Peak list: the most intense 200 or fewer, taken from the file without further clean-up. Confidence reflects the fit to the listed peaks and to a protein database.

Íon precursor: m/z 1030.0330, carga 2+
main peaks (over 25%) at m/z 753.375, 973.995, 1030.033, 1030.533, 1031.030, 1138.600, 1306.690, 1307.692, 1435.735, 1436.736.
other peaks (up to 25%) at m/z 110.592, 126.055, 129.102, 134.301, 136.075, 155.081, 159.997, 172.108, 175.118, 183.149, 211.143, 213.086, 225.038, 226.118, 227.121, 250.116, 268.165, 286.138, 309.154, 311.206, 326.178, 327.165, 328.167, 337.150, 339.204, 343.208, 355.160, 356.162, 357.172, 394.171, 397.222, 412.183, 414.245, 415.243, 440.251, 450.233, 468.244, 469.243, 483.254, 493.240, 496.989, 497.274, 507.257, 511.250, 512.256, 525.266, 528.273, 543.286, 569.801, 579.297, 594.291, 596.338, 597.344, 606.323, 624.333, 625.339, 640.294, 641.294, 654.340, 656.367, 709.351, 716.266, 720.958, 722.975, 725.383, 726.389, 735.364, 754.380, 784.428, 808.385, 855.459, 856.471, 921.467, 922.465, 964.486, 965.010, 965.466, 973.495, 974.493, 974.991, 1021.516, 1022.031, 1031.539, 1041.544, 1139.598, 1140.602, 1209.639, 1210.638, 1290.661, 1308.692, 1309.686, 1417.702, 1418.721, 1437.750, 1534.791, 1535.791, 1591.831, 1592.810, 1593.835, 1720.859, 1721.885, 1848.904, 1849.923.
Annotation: internal PG 155.081, y(1) 175.118, a(2) 183.149, b(2) 211.143, internal PGA 226.118, internal PGA 13C 227.121, b(3) 268.165, internal EGV 286.138, a(4) 311.206, y(3)-NH3 326.178, b(4) 339.204, y(3) 343.208, internal PGAE 355.160, internal PGAE 13C 356.162, y(4)-NH3 397.222, internal PGAEG 412.183, y(4) 414.245, a(5) 440.251, b(5)-H2O 450.233, b(5) 468.244, b(5) 13C 469.243, b(6)-H2O 507.257, internal PGAEGV 511.250, internal PGAEGV 13C 512.256, b(6) 525.266, y(5) 543.286, y(10)^2+ 569.801, a(7) 596.338, a(7) 13C 597.344, b(7)-H2O 606.323, b(7) 624.333, b(7) 13C 625.339, y(6) 656.367, y(13)-H2O^2+ 709.351, a(8) 725.383, a(8) 13C 726.389, b(8)-H2O 735.364, b(8) 753.375, b(8) 13C 754.380, y(7) 784.428, y(8) 855.459, b(10) 921.467, b(10) 13C 922.465, y(19)-H2O^2+ 964.486, y(19)^2+ 973.495, y(19)^2+ 13C 973.995, y(19)^2+ 13C2 974.493, y(19)^2+ 13C3 974.991, precursor-NH3^2+ 1021.516, precursor^2+ 1030.033, precursor^2+ 13C 1030.533, precursor^2+ 13C2 1031.030, precursor^2+ 13C3 1031.539, y(9) 1041.544, y(10) 1138.600, y(10) 13C 1139.598, y(10) 13C2 1140.602, y(11) 1209.639, y(11) 13C 1210.638, y(12) 1306.690, y(12) 13C 1307.692, y(12) 13C2 1308.692, y(12) 13C3 1309.686, y(13)-H2O 1417.702, y(13)-NH3 1418.721, y(13) 1435.735, y(13) 13C 1436.736, y(13) 13C2 1437.750, y(14) 1534.791, y(14) 13C 1535.791, y(15) 1591.831, y(16) 1720.859, y(18) 1848.904, y(18) 13C 1849.923
Possible identities: {"LPGAEGVEPAPWAQLEAPAR": "99%"}
Precursor error: -1.0 ppm | Taxon: Homo sapiens | Measured neutral mass: 2058.051 Da

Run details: This sample is of Homo sapiens origin. Fragmentation technique: HCD.